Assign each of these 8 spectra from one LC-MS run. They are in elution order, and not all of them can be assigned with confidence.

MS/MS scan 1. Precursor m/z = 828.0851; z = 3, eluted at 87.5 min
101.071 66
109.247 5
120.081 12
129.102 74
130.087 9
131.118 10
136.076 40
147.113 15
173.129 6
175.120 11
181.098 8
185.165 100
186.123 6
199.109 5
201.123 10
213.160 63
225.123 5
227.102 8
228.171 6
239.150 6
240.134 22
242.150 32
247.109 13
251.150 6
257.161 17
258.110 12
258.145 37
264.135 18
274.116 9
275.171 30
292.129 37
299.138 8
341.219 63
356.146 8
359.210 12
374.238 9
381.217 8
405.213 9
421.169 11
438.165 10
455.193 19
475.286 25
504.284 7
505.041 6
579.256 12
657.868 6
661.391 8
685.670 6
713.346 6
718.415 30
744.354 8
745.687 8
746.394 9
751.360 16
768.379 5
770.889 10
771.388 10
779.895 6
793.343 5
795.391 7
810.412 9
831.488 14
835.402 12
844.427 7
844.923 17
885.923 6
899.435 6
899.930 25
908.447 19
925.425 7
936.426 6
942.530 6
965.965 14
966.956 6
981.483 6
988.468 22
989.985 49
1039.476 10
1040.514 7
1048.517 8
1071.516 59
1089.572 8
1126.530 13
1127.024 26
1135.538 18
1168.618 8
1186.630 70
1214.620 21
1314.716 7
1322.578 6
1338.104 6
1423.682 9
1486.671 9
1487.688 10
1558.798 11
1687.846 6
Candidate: VLQYYQES(fo)EKPEELGSVTVQK (strong, 90%)
Molecular formula: C110H172N26O39
Calculated mass: 2481.2275 Da
Error: +2.4 ppm
Measured neutral mass: 2481.233 Da
Fragment annotation:
185.165 → a2
129.102 → y1-H2O
1186.630 → y11
101.071 → imm. Q
341.219 → b3
213.160 → b2
1071.516 → y18^2+
989.985 → y17^2+
136.076 → imm. Y
258.145 → y2-NH3
292.129 → int. QY
242.150 → int. LQ
275.171 → y2
718.415 → y7
1127.024 → y19-NH3^2+
475.286 → y4
899.930 → y16-NH3^2+
908.447 → y16^2+
455.193 → int. QYY
1135.538 → y19^2+
264.135 → int. QY-CO
257.161 → y2-H2O
147.113 → y1
831.488 → y8
1126.530 → y19-H2O^2+
835.402 → y15-H2O^2+
258.110 → int. QE
1558.798 → y14
421.169 → int. YQE
771.388 → y14-NH3^2+
201.123 → int. VT
1039.476 → b8
770.889 → y14-H2O^2+
405.213 → int. LQY
130.087 → y1-NH3
374.238 → y3
356.146 → int. PEE
227.102 → int. PE
1168.618 → y11-H2O
1089.572 → y10
661.391 → y6
1314.716 → y12
795.391 → b6
504.284 → b4
844.427 → y15^2+
942.530 → y9-H2O
657.868 → y12^2+
1687.846 → y15
899.435 → y16-H2O^2+
981.483 → y17-NH3^2+
779.895 → y14^2+
173.129 → int. VT-CO
199.109 → int. PE-CO

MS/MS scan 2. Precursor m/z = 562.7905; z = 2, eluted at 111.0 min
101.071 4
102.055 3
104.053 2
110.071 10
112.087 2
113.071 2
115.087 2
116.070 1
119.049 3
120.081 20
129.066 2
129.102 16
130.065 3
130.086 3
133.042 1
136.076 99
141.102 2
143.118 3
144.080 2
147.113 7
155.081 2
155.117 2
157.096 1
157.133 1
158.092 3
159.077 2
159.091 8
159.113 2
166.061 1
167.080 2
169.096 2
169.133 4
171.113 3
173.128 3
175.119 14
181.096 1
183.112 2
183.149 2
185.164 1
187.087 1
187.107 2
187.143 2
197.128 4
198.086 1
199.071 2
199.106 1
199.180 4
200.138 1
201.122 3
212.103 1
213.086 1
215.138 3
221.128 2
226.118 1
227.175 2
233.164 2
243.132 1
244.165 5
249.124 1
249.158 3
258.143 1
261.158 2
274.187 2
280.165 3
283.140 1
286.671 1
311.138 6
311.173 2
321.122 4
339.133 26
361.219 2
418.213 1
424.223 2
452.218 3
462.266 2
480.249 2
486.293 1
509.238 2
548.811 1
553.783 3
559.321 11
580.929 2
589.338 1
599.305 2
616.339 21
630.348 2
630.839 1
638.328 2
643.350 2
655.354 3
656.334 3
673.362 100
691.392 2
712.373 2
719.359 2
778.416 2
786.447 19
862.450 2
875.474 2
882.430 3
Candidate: (fo)-FYLGGPTSVR (moderate, 80%); another sequence or form (very weak, 20%)
Measured neutral mass: 1123.566 Da
Fragment annotation:
673.362 → y7
136.076 → imm. Y
339.133 → b2
616.339 → y6
120.081 → imm. F
786.447 → y8
175.119 → y1
559.321 → y5
311.138 → a2
321.122 → b2-H2O
452.218 → b3
656.334 → y7-NH3
171.113 → int. LG
143.118 → int. LG-CO
553.783 → p-H2O^2+
158.092 → y1-NH3
280.165 → y5^2+
655.354 → y7-H2O
509.238 → b4
169.096 → int. SV-H2O
155.081 → int. GP
274.187 → y2
361.219 → y3
187.107 → int. SV
462.266 → y4
112.087 → imm. R-NH3
424.223 → a3
159.113 → int. SV-CO
181.096 → int. PT-H2O
199.106 → int. PT
212.103 → int. GGP

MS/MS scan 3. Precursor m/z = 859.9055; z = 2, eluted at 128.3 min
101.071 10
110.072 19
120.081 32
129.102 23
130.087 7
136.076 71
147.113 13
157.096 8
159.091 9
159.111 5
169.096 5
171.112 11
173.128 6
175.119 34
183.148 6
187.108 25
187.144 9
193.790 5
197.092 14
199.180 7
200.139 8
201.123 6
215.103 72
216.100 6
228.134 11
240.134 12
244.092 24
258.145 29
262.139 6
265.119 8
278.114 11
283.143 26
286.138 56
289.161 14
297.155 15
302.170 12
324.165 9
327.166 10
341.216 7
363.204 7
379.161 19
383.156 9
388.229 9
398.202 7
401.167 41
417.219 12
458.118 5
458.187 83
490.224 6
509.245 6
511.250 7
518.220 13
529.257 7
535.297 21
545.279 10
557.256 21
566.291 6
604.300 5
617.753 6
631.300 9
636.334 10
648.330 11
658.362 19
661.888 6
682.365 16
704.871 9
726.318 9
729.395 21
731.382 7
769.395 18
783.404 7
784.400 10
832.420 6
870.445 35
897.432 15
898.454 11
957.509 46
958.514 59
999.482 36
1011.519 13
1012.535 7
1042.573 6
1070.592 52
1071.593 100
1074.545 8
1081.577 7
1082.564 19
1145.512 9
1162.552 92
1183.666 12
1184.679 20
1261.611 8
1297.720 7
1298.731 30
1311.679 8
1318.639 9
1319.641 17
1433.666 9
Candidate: (fo)-SVADGVYETSFFVNR (strong, 85%); another sequence or form (very weak, 15%)
Molecular formula: C77H111N19O26
Calculated mass: 1717.7948 Da
Error: +1.0 ppm
Measured neutral mass: 1717.796 Da
Fragment annotation:
1162.552 → y9
458.187 → b5
215.103 → b2
136.076 → imm. Y
286.138 → b3
401.167 → b4
999.482 → y8
870.445 → y7
175.119 → y1
120.081 → imm. F
258.145 → a3
187.108 → a2
244.092 → int. ADG
129.102 → int. GV-CO
557.256 → b6
535.297 → y4
769.395 → y6
682.365 → y5
289.161 → y2
197.092 → b2-H2O
171.112 → int. VA
383.156 → b4-H2O
388.229 → y3
1318.639 → y11
1433.666 → y12
157.096 → int. GV
1261.611 → y10
529.257 → a6

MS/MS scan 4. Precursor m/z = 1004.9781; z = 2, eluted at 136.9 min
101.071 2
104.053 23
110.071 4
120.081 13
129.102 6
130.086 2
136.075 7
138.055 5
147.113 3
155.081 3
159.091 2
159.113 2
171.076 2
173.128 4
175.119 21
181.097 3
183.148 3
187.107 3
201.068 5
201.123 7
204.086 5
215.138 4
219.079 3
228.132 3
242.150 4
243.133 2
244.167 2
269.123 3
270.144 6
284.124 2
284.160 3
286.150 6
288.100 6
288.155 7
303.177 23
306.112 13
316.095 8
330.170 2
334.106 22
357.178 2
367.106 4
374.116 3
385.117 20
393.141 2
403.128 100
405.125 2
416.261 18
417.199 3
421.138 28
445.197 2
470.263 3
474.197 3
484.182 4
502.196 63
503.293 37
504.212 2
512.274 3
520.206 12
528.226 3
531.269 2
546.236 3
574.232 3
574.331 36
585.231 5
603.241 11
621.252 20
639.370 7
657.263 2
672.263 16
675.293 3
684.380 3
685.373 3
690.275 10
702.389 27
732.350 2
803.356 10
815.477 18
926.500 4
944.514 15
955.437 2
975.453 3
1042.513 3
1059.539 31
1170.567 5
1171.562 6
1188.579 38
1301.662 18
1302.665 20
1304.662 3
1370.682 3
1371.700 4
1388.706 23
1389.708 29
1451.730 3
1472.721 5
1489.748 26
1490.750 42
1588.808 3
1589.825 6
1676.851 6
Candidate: (fo)-SSMSVTSLEDELQASIQR (moderate, 70%); S(fo)SMSVTSLEDELQASIQR (very weak, 5%); SS(fo)MSVTSLEDELQASIQR (very weak, 5%); SSMS(fo)VTSLEDELQASIQR (very weak, 5%)
Measured neutral mass: 2007.942 Da
Fragment annotation (top candidate):
403.128 → b4-H2O
502.196 → b5-H2O
1490.750 → y13 isotope
1188.579 → y10
503.293 → y4
574.331 → y5
1059.539 → y9
1389.708 → y12 isotope
421.138 → b4
702.389 → y6
1489.748 → y13
104.053 → imm. M
1388.706 → y12
303.177 → y2
334.106 → b3
175.119 → y1
621.252 → b6
1302.665 → y11 isotope
416.261 → y3
815.477 → y7
1301.662 → y11
944.514 → y8
306.112 → a3
520.206 → b5
603.241 → b6-H2O
803.356 → b8-H2O
690.275 → b7-H2O
316.095 → b3-H2O
288.155 → int. SVT
201.123 → int. VT
1171.562 → y10-NH3
286.150 → y2-NH3
270.144 → int. SVT-H2O
201.068 → int. SM-H2O
1170.567 → y10-H2O
1472.721 → y13-NH3
173.128 → int. VT-CO
926.500 → y8-H2O
242.150 → int. LQ
215.138 → int. LE-CO
1370.682 → y12-H2O
187.107 → int. SV
684.380 → y6-H2O
1042.513 → y9-NH3
1588.808 → y14
219.079 → int. SM
374.116 → int. EDE
393.141 → a4
159.113 → int. SV-CO
243.133 → int. LE
101.071 → imm. Q

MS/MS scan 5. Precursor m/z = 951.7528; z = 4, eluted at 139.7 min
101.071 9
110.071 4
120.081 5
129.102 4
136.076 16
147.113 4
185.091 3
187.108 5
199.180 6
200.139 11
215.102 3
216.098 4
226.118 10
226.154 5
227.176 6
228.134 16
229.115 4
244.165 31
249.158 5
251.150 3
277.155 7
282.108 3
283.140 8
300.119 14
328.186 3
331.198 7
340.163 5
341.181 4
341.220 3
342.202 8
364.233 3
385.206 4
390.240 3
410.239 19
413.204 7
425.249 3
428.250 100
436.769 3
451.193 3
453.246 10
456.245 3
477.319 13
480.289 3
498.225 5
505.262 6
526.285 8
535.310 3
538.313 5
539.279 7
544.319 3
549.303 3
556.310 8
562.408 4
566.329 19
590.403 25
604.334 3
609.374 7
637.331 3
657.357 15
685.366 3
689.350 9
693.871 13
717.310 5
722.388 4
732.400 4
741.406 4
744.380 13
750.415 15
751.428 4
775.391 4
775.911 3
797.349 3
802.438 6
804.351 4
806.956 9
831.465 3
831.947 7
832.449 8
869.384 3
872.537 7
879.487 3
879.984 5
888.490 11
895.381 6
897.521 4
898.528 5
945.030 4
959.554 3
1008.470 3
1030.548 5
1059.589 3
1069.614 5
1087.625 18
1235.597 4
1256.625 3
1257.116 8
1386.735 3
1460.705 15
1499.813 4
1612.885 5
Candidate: LLIHIPGQSQPSDLLYILDVQPQGGLLC(triox)STQPSPK (strong, 90%)
Molecular formula: C169H275N43O54S
Calculated mass: 3802.9815 Da
Error: +0.1 ppm
Measured neutral mass: 3802.982 Da
Fragment annotation:
428.250 → y4
244.165 → y2
590.403 → b5
410.239 → y4-H2O
566.329 → int. PQGGLL
1087.625 → b10
136.076 → imm. Y
228.134 → int. VQ
1460.705 → y14
657.357 → y6
750.415 → b14^2+
300.119 → int. PSD
477.319 → b4
693.871 → b13^2+
200.139 → int. VQ-CO
888.490 → b16^2+
226.118 → int. QP
453.246 → int. VQPQ
806.956 → b15^2+
101.071 → imm. Q
689.350 → int. PSDLLY
556.310 → y5
283.140 → int. PGQ
342.202 → int. DLL
526.285 → int. PSDLL
277.155 → int. LY
872.537 → b8
413.204 → int. PSDL
539.279 → y5-NH3
331.198 → y3
505.262 → int. DLLY
199.180 → a2
227.176 → b2
895.381 → y8
249.158 → int. LY-CO
1069.614 → b10-H2O
187.108 → int. DV-CO
340.163 → int. PQGG
226.154 → y2-H2O
879.984 → b16-NH3^2+
945.030 → b17^2+
129.102 → y1-H2O
562.408 → a5
741.406 → b14-H2O^2+
110.071 → imm. H
216.098 → int. QS
147.113 → y1
1235.597 → y12
1499.813 → b14
1386.735 → b13
879.487 → b16-H2O^2+
364.233 → int. LIH
544.319 → b10^2+
251.150 → int. IH
390.240 → int. LLY
341.220 → int. GGLL
685.366 → b13-NH3^2+
535.310 → b10-H2O^2+
282.108 → int. PSD-H2O
456.245 → int. LDVQ
215.102 → int. DV
436.769 → b8^2+
328.186 → int. LDV
1008.470 → y9
185.091 → int. PS
480.289 → b9^2+

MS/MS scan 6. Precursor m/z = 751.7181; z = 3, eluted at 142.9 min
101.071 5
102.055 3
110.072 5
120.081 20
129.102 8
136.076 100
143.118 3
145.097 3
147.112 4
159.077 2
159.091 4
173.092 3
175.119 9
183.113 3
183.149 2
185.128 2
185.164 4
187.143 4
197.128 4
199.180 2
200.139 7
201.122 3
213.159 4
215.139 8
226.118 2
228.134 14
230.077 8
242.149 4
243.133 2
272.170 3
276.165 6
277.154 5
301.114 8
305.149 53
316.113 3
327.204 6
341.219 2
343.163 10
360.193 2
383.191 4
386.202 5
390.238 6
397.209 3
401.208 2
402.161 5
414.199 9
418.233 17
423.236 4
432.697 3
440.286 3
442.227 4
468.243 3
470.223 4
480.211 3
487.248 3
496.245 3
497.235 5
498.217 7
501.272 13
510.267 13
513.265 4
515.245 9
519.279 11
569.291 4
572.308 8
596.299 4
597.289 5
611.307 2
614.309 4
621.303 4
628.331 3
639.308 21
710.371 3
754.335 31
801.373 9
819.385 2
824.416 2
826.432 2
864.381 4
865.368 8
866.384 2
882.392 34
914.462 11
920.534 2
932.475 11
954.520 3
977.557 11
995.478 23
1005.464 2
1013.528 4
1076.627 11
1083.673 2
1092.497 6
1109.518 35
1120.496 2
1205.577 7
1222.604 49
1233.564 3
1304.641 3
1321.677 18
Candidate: no peptide assigned
Measured neutral mass: 2252.132 Da

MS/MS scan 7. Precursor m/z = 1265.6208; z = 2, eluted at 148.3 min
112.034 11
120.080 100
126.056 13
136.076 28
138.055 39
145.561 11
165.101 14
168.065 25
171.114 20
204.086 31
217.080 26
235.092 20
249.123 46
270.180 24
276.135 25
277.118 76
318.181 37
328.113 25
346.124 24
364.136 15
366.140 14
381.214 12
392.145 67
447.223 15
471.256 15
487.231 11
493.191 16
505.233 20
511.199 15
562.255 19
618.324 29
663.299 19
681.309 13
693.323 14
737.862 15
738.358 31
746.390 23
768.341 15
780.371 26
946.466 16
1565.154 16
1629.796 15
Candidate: FQSAAIGALQEASEAYLVGLFEDT (strong, 90%)
Molecular formula: C114H172N26O39
Calculated mass: 2529.2275 Da
Error: -0.2 ppm
Measured neutral mass: 2529.227 Da
Fragment annotation:
120.080 → imm. F
392.145 → int. FED
318.181 → int. GLF
618.324 → b6
136.076 → imm. Y
217.080 → y2-H2O
780.371 → y7
276.135 → b2
270.180 → int. LVG
346.124 → y3-H2O
746.390 → b8
505.233 → b5
235.092 → y2
663.299 → y6-H2O
493.191 → y4-H2O
364.136 → y3
447.223 → int. GLFE
511.199 → y4
681.309 → y6
487.231 → b5-H2O

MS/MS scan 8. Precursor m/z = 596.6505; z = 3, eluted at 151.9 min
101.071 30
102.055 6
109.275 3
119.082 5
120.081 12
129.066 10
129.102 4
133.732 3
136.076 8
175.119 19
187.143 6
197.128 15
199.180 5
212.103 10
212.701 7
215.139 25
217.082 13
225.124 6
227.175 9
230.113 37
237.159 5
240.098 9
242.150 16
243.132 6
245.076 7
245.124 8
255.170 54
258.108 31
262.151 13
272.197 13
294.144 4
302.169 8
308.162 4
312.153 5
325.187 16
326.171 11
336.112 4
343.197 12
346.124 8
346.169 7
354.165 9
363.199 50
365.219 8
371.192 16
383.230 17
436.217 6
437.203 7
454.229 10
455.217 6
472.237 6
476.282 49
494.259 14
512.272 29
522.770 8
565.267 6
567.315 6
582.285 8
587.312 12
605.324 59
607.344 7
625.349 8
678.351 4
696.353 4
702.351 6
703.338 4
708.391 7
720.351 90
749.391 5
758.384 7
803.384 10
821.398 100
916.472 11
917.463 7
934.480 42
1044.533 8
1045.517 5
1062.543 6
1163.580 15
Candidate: (fo)-ILQELTQLTDELTSR (weak, 55%); another sequence or form (weak, 45%)
Measured neutral mass: 1786.930 Da
Fragment annotation:
821.398 → y7
720.351 → y6
605.324 → y5
255.170 → b2
363.199 → y3
476.282 → y4
934.480 → y8
230.113 → int. TQ
258.108 → int. QE
101.071 → imm. Q
512.272 → b4
215.139 → int. LT
175.119 → y1
383.230 → b3
371.192 → int. LQE
242.150 → int. LQ
325.187 → int. LTQ-H2O
197.128 → int. LT-H2O
1163.580 → y10
494.259 → b4-H2O
262.151 → y2
217.082 → int. TD
343.197 → int. LTQ
587.312 → y5-H2O
916.472 → y8-H2O
212.103 → int. TQ-H2O
803.384 → y7-H2O
227.175 → a2
240.098 → int. QE-H2O
245.124 → y2-NH3
1044.533 → y9-H2O
522.770 → y9-H2O^2+
346.124 → int. TDE
365.219 → b3-H2O
302.169 → int. LTS
625.349 → b5
708.391 → b6-H2O
758.384 → y13-H2O^2+
245.076 → int. DE
917.463 → y8-NH3
607.344 → b5-H2O
346.169 → y3-NH3
187.143 → int. LT-CO
102.055 → imm. E
225.124 → int. EL-H2O
1062.543 → y9
472.237 → int. QELT
702.351 → y6-H2O
243.132 → int. EL
1045.517 → y9-NH3
237.159 → b2-H2O

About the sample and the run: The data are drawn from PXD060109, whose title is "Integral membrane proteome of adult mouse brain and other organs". Organism of origin: Mus musculus. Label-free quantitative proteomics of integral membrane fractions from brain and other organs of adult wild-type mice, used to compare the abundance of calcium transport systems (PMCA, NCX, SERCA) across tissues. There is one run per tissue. The protease used was trypsin.